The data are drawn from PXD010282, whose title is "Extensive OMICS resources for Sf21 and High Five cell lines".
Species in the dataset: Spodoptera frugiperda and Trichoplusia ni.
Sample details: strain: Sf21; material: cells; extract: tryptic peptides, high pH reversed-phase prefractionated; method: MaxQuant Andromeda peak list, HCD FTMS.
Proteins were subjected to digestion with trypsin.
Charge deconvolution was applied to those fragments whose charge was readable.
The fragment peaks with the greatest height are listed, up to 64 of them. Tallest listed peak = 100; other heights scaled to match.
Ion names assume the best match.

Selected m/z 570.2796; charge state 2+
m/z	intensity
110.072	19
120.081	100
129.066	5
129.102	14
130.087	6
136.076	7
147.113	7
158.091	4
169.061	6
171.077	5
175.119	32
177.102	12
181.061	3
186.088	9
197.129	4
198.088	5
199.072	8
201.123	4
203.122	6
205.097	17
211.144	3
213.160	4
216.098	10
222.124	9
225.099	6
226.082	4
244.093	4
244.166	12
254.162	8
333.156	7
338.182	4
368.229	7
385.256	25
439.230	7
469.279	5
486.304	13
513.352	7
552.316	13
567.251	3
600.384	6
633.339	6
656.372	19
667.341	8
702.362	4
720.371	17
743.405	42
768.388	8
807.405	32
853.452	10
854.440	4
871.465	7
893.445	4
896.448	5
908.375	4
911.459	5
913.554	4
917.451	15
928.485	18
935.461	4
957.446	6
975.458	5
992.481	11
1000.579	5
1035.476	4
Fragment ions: y1 at 175.119 | y3 at 385.256 | y4 at 486.304 | y5 at 633.339 | y6 at 720.371 | y7 at 807.405 | y8 at 935.461 | y9 at 992.481 | b2 at 205.097 | b3 at 333.156 | y1-NH3 at 158.091 | y3-NH3 at 368.229 | y4-NH3 at 469.279 | y6-CH4SO at 656.372 | y6-H2O at 702.362 | y7-CH4SO at 743.405 | y8-CH4SO at 871.465 | y8-H2O at 917.451 | y9-CH4SO at 928.485 | y9-NH3 at 975.458 | a2 at 177.102 | int. GQ at 186.088 | int. QS-H2O at 198.088 | int. PL at 211.144 | int. QS at 216.098 | imm(F) at 120.081
Likeliest peptide: FGQSSM(ox)TPLR
Confidence in the match: firm, 99%
Modifications: oxidation on M6 | Elemental formula: C48H78N14O16S | Monoisotopic mass: 1138.5441 Da | Explained intensity: 64% | Bonds covered: 8 of 9 | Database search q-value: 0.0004 | Precursor neutral mass: 1138.545 Da